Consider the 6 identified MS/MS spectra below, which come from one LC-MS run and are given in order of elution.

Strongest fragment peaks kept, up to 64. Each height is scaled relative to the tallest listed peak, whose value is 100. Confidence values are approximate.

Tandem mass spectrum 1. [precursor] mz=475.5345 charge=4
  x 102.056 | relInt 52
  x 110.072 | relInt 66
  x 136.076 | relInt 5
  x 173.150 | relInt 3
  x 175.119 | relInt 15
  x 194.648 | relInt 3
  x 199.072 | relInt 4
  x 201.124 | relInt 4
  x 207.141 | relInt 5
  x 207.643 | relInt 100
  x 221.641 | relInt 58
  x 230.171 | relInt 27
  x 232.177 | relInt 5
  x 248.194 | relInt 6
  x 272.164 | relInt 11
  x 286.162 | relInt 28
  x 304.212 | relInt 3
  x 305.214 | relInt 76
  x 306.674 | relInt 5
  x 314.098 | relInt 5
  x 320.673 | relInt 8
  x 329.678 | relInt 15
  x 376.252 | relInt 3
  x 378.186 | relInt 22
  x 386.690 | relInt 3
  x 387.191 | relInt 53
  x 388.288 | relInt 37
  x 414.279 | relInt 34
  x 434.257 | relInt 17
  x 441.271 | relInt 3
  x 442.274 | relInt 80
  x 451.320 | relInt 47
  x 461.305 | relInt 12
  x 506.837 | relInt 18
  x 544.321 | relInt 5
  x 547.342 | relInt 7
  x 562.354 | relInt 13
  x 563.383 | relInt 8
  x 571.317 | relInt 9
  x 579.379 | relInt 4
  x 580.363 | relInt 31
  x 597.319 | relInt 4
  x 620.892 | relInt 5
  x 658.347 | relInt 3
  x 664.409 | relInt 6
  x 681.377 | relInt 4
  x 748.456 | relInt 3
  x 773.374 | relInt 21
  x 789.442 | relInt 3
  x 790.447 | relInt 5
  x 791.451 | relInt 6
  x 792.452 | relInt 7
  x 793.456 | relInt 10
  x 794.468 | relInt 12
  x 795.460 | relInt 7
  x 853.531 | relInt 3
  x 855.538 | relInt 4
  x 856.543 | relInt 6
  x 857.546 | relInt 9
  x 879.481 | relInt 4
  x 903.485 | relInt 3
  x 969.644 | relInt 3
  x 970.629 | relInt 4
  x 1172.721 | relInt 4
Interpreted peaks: 451.320 -> y1 +K[TMTpro] | 580.363 -> y2 +E | 506.837 -> y3^2 +K[TMTpro] | 563.383 -> y4^2 +L | 620.892 -> y5^2 +D | 664.409 -> y6^2 +S | 442.274 -> b1 +[TMTpro]-H | 221.641 -> b1^2 | 571.317 -> b2 +E | 286.162 -> b2^2 | 658.347 -> b3 +S | 329.678 -> b3^2 | 773.374 -> b4 +D | 387.191 -> b4^2 | 562.354 -> y2-18 | 320.673 -> b3-18^2 | 378.186 -> b4-18^2 | 414.279 -> a1 | 748.456 -> int. SDLK[TMTpro] | 102.056 -> imm. E | 110.072 -> imm. H | 305.214 -> intact tag
Candidate peptides:
#1 [TMTpro]-HESDLK[TMTpro]EK[TMTpro] at M+1	almost certain
Bond coverage: 7 of 7
Neutral mass: 1898.109 Da (M+1 peak)
Residues the ladder does not order: none

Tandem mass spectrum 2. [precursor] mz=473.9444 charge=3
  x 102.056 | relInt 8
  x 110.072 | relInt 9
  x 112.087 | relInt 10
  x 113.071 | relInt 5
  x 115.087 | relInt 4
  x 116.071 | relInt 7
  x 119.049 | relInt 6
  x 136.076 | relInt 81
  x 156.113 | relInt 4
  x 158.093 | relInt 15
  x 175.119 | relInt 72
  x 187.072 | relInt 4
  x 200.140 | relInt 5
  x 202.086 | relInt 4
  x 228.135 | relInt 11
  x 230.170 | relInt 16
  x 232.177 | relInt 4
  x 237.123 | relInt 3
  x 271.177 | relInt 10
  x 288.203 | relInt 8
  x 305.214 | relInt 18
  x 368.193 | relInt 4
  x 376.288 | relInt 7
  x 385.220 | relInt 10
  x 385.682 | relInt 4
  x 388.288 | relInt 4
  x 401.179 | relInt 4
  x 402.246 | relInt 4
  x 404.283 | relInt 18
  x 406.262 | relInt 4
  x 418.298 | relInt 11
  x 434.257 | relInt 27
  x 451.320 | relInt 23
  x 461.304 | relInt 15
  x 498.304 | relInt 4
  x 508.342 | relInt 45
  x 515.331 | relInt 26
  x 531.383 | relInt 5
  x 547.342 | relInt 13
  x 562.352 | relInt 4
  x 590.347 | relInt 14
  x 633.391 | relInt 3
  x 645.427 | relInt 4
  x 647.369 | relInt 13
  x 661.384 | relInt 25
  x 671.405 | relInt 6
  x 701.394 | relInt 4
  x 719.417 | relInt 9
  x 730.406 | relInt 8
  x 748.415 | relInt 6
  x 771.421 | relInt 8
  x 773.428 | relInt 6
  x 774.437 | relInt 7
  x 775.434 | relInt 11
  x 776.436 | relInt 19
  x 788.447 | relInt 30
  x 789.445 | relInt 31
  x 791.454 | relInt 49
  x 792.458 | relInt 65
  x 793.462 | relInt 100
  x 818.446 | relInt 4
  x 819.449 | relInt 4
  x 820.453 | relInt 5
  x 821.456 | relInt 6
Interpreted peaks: 451.320 -> y1 +K[TMTpro] | 508.342 -> y2 +G | 671.405 -> y3 +Y | 404.283 -> b1 +[TMTpro]-V | 461.304 -> b2 +G | 590.347 -> b3 +E | 647.369 -> b4 +G | 748.415 -> b5 +T | 730.406 -> b5-18 | 376.288 -> a1 | 562.352 -> a3 | 102.056 -> imm. E | 136.076 -> imm. Y | 305.214 -> intact tag
Candidate peptides:
#1 [TMTpro]-VGEGTYGK[TMTpro] at M+1	almost certain
Bond coverage: 7 of 7
Neutral mass: 1418.811 Da (M+1 peak)
Residues the ladder does not order: none

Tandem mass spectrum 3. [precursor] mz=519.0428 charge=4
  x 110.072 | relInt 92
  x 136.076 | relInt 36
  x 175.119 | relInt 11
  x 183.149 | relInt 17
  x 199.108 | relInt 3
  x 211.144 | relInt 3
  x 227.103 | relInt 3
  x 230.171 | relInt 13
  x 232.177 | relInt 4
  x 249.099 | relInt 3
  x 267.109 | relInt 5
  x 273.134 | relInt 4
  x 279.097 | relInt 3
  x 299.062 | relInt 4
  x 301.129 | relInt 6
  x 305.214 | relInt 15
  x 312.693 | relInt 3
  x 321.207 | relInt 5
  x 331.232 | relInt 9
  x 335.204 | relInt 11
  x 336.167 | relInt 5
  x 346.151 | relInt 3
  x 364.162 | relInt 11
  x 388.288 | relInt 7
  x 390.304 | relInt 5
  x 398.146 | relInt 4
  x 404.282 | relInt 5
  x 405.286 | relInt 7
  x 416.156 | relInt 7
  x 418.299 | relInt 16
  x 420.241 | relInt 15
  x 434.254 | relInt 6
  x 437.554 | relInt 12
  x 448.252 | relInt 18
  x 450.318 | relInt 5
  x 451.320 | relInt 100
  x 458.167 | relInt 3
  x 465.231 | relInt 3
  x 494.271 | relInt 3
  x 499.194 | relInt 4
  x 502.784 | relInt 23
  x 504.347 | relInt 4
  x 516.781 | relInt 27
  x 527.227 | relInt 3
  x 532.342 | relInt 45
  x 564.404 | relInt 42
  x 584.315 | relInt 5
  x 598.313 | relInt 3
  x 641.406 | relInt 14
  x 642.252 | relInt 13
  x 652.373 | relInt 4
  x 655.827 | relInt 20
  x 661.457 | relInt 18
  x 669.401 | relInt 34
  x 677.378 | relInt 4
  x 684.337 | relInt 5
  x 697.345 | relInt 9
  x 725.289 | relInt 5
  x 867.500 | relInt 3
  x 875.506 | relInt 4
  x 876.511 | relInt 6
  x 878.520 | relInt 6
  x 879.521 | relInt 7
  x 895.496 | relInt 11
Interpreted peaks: 451.320 -> y1 +K[TMTpro] | 564.404 -> y2 +L | 661.457 -> y3 +P | 331.232 -> y3^2 | 418.299 -> b1 +[TMTpro]-I | 532.342 -> b2 +N | 669.401 -> b3 +H | 335.204 -> b3^2 | 895.496 -> b5 +PE | 448.252 -> b5^2 | 516.781 -> b6^2 +H | 598.313 -> b7^2 +Y | 655.827 -> b8^2 +D | 437.554 -> b8^3 | 652.373 -> b3-17 | 697.345 -> b9-18^2 | 390.304 -> a1 | 504.347 -> a2 | 641.406 -> a3 | 867.500 -> a5 | 183.149 -> int. PL-28 | 199.108 -> int. TP | 211.144 -> int. PL | 227.103 -> int. PE | 249.099 -> int. EH-18 | 267.109 -> int. EH | 273.134 -> int. HY-28 | 279.097 -> int. YD | 301.129 -> int. HY | 346.151 -> int. HPE-18 | 364.162 -> int. HPE | 416.156 -> int. HYD | 527.227 -> int. PEHY | 642.252 -> int. PEHYD | 110.072 -> imm. H | 136.076 -> imm. Y | 305.214 -> intact tag
Candidate peptides:
#1 [TMTpro]-INHPEHYDTPLK[TMTpro] at M+1	almost certain
Bond coverage: 10 of 11
Neutral mass: 2072.142 Da (M+1 peak)
Residues the ladder does not order: P4-E5

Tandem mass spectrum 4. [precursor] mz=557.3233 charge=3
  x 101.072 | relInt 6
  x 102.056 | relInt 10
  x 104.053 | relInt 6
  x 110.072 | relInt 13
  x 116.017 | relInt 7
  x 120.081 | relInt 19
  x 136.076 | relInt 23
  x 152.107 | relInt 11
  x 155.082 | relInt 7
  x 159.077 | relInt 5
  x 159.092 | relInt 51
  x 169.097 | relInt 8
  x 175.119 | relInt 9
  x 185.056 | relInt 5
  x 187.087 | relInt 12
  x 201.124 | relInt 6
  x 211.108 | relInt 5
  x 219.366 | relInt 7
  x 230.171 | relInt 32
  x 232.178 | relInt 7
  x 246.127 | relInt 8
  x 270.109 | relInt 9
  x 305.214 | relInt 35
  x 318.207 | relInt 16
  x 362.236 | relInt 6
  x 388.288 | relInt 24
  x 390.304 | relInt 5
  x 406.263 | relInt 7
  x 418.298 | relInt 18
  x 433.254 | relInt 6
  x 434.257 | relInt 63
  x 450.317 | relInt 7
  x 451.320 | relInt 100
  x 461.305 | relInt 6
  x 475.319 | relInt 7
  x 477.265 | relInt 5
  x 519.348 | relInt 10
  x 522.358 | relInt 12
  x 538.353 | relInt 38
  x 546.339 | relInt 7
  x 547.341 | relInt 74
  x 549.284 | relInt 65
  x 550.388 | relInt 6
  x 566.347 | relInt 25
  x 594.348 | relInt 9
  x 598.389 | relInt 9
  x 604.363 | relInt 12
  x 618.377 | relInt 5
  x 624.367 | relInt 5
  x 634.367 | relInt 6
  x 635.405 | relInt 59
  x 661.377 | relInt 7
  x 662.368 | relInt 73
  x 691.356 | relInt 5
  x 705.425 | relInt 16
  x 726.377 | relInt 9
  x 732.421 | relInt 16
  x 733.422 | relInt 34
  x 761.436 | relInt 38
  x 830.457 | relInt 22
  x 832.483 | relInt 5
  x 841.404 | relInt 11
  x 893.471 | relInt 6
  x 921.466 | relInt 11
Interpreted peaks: 451.320 -> y1 +K[TMTpro] | 538.353 -> y2 +S | 635.405 -> y3 +P | 318.207 -> y3^2 | 434.257 -> b1 +[TMTpro]-E | 549.284 -> b2 +D | 662.368 -> b3 +L | 761.436 -> b4 +V | 921.466 -> b5 +C[Carbamidomethyl] | 618.377 -> y3-17 | 406.263 -> a1 | 634.367 -> a3 | 893.471 -> a5 | 102.056 -> imm. E | 305.214 -> intact tag
Candidate peptides:
#1 [TMTpro]-EDLVC[Carbamidomethyl]LPSK[TMTpro] at M+1	almost certain
Bond coverage: 8 of 8
Neutral mass: 1668.948 Da (M+1 peak)
Residues the ladder does not order: none

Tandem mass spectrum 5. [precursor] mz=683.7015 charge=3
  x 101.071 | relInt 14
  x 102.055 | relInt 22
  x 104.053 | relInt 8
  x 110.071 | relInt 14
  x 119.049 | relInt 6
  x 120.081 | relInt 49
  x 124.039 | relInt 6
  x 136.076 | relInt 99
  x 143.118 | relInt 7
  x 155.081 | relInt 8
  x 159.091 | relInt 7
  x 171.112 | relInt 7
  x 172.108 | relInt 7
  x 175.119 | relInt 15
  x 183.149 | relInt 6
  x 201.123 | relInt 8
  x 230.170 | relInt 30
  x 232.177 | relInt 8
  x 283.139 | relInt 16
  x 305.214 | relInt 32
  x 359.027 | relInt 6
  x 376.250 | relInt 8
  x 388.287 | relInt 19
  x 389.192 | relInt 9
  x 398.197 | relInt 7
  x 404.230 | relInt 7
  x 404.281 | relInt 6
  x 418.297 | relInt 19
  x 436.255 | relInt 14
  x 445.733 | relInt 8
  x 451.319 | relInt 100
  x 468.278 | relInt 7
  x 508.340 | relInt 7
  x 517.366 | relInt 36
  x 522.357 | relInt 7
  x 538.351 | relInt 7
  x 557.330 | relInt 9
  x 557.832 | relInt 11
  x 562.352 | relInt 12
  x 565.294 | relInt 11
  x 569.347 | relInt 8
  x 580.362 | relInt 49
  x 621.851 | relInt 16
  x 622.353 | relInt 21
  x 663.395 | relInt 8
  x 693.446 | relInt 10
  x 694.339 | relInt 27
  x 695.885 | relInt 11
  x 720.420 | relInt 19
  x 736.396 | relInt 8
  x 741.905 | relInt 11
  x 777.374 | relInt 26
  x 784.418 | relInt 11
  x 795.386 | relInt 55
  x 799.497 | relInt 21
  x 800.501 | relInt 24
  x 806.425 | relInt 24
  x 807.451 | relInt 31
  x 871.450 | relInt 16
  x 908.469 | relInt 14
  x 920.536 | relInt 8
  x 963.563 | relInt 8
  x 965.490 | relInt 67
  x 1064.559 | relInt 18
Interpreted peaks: 451.319 -> y1 +K[TMTpro] | 580.362 -> y2 +E | 784.418 -> y4 +GM[Oxidation] | 871.450 -> y5 +S | 436.255 -> b1 +[TMTpro]-M | 565.294 -> b2 +E | 694.339 -> b3 +E | 795.386 -> b4 +T | 908.469 -> b5 +I | 965.490 -> b6 +G | 1064.559 -> b7 +V | 562.352 -> y2-18 | 663.395 -> y3-64 | 720.420 -> y4-64 | 807.451 -> y5-64 | 920.536 -> y6-64 | 777.374 -> b4-18 | 102.055 -> imm. E | 104.053 -> imm. M | 305.214 -> intact tag
Candidate peptides:
#1 [TMTpro]-MEETIGVISGM[Oxidation]EK[TMTpro] at M+1	almost certain
Bond coverage: 11 of 12
Neutral mass: 2048.083 Da (M+1 peak)
Residues the ladder does not order: G10-M11

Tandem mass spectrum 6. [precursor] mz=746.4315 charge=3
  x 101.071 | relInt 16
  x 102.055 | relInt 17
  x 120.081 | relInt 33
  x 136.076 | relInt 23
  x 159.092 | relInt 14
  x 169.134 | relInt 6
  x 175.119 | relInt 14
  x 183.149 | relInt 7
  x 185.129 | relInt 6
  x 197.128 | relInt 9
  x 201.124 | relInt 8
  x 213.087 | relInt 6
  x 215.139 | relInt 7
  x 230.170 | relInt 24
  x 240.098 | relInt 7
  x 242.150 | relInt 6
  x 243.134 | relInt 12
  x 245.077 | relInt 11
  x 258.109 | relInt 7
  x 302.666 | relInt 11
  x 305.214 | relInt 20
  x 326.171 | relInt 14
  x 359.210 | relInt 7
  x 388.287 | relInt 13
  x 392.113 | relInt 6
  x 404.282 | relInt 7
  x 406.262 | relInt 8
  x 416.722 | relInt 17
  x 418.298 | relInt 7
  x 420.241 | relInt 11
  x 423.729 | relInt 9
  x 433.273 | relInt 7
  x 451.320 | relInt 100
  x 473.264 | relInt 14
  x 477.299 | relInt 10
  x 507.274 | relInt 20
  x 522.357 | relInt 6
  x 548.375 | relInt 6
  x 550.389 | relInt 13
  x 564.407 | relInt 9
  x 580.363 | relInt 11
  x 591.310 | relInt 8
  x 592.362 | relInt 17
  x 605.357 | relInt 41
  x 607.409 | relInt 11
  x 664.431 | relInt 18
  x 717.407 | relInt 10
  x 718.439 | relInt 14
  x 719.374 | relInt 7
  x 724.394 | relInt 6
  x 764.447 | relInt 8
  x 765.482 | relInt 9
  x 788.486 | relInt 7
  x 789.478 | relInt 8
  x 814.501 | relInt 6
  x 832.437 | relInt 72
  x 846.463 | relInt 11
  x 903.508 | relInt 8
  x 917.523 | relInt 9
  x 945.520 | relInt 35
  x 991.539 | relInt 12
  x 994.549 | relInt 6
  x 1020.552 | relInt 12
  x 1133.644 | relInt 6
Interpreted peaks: 451.320 -> y1 +K[TMTpro] | 550.389 -> y2 +V | 607.409 -> y3 +G | 664.431 -> y4 +G | 765.482 -> y5 +T | 994.549 -> y7 +ND | 420.241 -> b1 +[TMTpro]-D | 507.274 -> b2 +S | 717.407 -> b4 +PL | 832.437 -> b5 +D | 945.520 -> b6 +I | 917.523 -> a6 | 326.171 -> int. PLD | 305.214 -> intact tag
Candidate peptides:
#1 [TMTpro]-DSPLDIIAINDTGGVK[TMTpro] at M+1	almost certain
Bond coverage: 11 of 15
Neutral mass: 2236.273 Da (M+1 peak)
Residues the ladder does not order: P3-L4, I7-I9, N10-D11

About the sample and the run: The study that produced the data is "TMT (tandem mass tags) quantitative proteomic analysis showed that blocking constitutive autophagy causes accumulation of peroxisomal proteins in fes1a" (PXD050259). Source organism: Arabidopsis thaliana. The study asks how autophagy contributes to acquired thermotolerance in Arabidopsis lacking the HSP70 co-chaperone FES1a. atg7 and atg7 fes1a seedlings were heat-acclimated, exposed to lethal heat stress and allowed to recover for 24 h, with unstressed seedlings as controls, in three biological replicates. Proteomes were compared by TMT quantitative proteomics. The sample: material: seedlings; medium: MS solid medium. The peptides come from proteins digested with trypsin. Instrument: Q Exactive HF (fragmentation by HCD).